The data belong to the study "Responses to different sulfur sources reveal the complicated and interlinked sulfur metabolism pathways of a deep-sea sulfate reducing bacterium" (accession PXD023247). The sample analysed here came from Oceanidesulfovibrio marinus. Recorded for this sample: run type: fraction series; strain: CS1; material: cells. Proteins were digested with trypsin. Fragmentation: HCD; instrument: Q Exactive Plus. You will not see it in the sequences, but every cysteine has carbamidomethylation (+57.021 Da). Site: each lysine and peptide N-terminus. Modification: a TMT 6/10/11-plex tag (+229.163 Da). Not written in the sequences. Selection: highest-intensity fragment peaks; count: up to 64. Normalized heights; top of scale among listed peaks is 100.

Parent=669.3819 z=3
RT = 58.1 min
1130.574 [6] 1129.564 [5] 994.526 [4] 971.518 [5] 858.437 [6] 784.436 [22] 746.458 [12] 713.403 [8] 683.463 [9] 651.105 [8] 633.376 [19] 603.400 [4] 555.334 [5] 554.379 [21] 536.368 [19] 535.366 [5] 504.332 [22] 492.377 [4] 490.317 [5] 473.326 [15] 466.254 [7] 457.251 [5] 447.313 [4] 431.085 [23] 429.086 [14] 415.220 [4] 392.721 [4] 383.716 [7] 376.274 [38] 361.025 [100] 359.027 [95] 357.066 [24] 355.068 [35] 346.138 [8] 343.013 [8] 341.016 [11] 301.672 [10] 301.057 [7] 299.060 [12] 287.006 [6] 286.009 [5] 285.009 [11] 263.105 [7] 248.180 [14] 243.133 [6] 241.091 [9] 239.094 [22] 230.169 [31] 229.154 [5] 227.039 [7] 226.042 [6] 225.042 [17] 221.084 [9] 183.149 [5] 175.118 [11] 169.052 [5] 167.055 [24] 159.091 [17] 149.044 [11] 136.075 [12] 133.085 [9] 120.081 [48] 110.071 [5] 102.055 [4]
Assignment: DPIGTAFESLLEQK (99%)
Chemical formula: C85[13C]8H150N18[15N]2O28; Calculated monoisotopic mass: 2005.1138 Da; Precursor error: +5.0 ppm; Share of listed intensity explained: 24%; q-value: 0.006; Measured neutral mass: 2005.124 Da; Order taken from the database: D1-I3, G4-T5, F7-L10
Fragment annotation: 120.081 Imm-F, 376.274 y1, 230.169 tag ion, 784.436 b6, 504.332 y2, 633.376 y3, 746.458 y4, 713.403 b5, 1130.574 b9-H2O iso1, 555.334 b3, 1129.564 b9-H2O, 102.055 Imm-E